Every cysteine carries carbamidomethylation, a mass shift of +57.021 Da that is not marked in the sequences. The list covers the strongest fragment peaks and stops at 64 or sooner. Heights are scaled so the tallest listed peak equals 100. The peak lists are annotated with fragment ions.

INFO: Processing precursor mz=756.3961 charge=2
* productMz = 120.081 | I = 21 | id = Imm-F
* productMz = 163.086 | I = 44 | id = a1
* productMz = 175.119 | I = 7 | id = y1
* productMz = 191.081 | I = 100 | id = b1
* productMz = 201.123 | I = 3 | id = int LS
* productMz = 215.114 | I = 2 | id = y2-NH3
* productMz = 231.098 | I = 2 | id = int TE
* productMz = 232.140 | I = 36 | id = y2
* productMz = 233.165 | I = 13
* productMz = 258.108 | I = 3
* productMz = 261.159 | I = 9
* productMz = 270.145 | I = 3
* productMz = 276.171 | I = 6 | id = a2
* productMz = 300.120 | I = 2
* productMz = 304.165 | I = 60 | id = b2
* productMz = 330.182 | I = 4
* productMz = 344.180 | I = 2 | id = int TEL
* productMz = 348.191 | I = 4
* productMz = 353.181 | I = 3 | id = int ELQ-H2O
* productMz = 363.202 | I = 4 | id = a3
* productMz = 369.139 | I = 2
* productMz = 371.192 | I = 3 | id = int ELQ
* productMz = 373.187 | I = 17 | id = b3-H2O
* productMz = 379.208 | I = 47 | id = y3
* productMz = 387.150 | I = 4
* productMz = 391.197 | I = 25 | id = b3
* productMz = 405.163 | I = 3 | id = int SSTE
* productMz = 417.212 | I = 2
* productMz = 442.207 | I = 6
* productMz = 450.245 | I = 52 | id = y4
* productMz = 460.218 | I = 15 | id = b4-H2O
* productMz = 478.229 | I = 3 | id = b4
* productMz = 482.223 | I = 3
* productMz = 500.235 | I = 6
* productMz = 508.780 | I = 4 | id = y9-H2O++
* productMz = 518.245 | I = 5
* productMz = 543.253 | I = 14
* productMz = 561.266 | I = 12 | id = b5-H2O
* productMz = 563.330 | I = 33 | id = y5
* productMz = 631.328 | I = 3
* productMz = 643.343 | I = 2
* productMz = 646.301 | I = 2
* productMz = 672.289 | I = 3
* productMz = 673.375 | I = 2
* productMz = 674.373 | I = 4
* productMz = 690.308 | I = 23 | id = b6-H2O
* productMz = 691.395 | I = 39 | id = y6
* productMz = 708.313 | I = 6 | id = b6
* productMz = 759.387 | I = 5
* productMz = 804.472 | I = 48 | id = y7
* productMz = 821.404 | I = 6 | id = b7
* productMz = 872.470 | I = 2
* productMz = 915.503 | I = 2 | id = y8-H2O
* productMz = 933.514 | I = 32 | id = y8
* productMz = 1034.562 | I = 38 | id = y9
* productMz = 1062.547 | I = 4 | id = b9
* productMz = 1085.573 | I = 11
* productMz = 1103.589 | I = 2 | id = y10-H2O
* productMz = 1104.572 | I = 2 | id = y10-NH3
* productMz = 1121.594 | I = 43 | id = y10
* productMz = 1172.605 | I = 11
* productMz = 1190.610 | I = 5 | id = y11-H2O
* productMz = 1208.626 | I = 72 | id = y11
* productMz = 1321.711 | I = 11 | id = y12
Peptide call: (carb)-FLSSTELQIAFGR
Estimated confidence: 90%
Not ruled out: none
Mods: carbamylation on the N-terminus; Elemental formula: C68H106N18O21; Bonds covered: 12 of 12; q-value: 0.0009; Protein: C-phycocyanin alpha subunit (cpcA, Q54715); Position in protein: 18-30; Species: Synechocystis sp.; Observed mass: 1510.778 Da; Residues whose order the peaks leave open: none

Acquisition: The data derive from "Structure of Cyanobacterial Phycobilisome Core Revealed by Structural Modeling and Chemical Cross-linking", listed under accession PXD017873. Source species: Synechocystis sp. PCC 6803 substr. GT-S. The digestion used trypsin. Measurements were performed with Q Exactive HF as the instrument.